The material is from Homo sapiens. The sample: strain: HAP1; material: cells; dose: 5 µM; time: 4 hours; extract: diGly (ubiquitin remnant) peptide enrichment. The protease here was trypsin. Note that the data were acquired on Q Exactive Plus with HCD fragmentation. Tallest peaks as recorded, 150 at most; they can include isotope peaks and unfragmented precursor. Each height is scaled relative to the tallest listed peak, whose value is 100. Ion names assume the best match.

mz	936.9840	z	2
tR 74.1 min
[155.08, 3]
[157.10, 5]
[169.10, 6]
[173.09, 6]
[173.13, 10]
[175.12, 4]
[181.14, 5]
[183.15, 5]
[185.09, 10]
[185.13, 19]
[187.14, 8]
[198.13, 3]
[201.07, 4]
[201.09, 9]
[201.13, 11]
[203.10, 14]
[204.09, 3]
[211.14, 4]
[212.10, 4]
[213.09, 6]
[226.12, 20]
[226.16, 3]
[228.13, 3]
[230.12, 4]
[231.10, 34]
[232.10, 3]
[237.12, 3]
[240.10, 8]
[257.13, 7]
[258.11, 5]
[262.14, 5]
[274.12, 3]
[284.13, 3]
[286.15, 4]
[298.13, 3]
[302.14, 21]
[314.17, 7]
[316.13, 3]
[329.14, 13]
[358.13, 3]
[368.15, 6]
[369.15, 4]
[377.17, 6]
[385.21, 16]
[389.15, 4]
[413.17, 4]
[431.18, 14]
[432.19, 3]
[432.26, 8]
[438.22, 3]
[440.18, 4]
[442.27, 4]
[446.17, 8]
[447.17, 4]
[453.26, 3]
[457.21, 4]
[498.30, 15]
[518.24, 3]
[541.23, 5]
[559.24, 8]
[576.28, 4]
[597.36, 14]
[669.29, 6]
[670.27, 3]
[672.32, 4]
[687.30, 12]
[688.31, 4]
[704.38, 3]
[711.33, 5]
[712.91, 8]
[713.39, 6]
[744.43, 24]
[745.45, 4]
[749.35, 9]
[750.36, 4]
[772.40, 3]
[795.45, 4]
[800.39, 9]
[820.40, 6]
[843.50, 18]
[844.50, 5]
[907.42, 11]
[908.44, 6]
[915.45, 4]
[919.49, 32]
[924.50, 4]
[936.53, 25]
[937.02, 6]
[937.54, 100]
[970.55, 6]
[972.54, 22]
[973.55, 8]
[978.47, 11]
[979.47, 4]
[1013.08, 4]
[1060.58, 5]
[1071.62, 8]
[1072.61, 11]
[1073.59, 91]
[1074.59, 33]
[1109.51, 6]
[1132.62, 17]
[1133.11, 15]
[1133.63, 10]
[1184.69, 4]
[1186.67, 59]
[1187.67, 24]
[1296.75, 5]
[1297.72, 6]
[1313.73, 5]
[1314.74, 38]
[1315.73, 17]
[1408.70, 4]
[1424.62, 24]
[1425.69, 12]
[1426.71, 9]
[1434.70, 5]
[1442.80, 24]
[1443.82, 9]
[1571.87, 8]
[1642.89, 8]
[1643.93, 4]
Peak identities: 185.13 (y1 +R[+10.0083]), 314.17 (y2 +E), 385.21 (y3 +A), 597.36 (y5 +VL), 744.43 (y6 +F), 843.50 (y7 +V), 972.54 (y8 +E), 1073.59 (y9 +T), 1186.67 (y10 +I), 1314.74 (y11 +Q), 1442.80 (y12 +Q), 1642.89 (y14 +AE), 231.10 (b2 +TE), 302.14 (b3 +A), 431.18 (b4 +E), 559.24 (b5 +Q), 687.30 (b6 +Q), 800.39 (b7 +I), 1296.75 (y11-H2O), 1297.72 (y11-NH3), 713.39 (y12-NH3²⁺), 213.09 (b2-H2O), 284.13 (b3-H2O), 413.17 (b4-H2O), 541.23 (b5-H2O), 669.29 (b6-H2O), 670.27 (b6-NH3), 203.10 (a2), 173.09 (internal EA-CO), 201.09 (internal EA), 230.12 (internal EQ-CO), 240.10 (internal EQ-H2O), 257.13 (internal QQ), 258.11 (internal EQ), 329.14 (internal AEQ), 457.21 (internal AEQQ), 232.10 (b2+i), 688.31 (b6+i), 844.50 (y7+i), 1074.59 (y9+i), 1187.67 (y10+i)
Call: TEAEQQITEVFVLAER[+10.0083]
Reliability: very high
Competing matches: none found
Mods: a heavy SILAC label on R16
Calculated mass: 1871.9504 Da
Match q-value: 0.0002
Source protein: Proliferation marker protein Ki-67 (MKI67, P46013)
Protein positions: 3099-3114
Observed mass: 1871.953 Da